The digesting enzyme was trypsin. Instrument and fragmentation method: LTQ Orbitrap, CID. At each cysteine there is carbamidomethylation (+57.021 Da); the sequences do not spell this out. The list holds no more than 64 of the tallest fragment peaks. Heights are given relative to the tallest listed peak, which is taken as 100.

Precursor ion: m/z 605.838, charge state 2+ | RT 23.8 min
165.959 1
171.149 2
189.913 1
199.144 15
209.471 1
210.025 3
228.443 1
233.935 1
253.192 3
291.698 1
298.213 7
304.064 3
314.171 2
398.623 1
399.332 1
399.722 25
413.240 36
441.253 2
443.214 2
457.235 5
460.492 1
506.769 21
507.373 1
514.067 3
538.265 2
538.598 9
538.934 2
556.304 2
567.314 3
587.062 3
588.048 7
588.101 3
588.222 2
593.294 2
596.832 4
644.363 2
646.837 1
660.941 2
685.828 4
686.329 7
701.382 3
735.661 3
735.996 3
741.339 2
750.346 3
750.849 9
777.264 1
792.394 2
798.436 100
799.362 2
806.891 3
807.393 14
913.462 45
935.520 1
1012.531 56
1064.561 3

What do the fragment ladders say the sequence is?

A precursor at m/z 605.838 with charge 2+ means a neutral mass of 1209.661 Da.

Start at 19.018 (water plus a proton) and follow the y series from the C-terminus:
y 644.363: +625.345 = residues not identified by this step
y 701.382: +57.019 = G
y 798.436: +97.054 = P
y 913.462: +115.026 = D
y 1012.531: +99.069 = V
Beyond the last y ion, up to the whole peptide (MH+): 198.14 = perhaps V + V

b series | from N-terminus | start H+ (1.007):
b2 199.144: +198.137 = perhaps V + V
b3 298.213: +99.069 = V
b4 413.240: +115.027 = D
b6 567.314: +154.074 = a mass that would fit G + P
b 935.520: +368.206 = residues not identified by this step
b 1064.561: +129.041 = E
Subtract the last b ion from the whole peptide (MH+, less water): 128.10 = K

That gives (198.137 Da)VDPG(368.206 Da)EK; these steps do not settle the rest.

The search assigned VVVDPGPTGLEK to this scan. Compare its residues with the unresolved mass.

The gap of 198.137 is VV, calculated 198.137.
The gap of 368.206 is PTGL, calculated 368.206.
Whole peptide: calculated 1209.661 Da, measured 1209.661.

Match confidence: 0.99
Marked peaks:
ion	m/z
a2	171.149
b2	199.144
b3	298.213
y6-NH3 2+	314.171
y8 2+	399.722
b4	413.240
y9 2+	457.235
y10 2+	506.769
y11 2+	556.304
b6	567.314
prec-H2O 2+	596.832
y6	644.363
y7	701.382
y8	798.436
y9	913.462
b10	935.520
y10	1012.531
b11	1064.561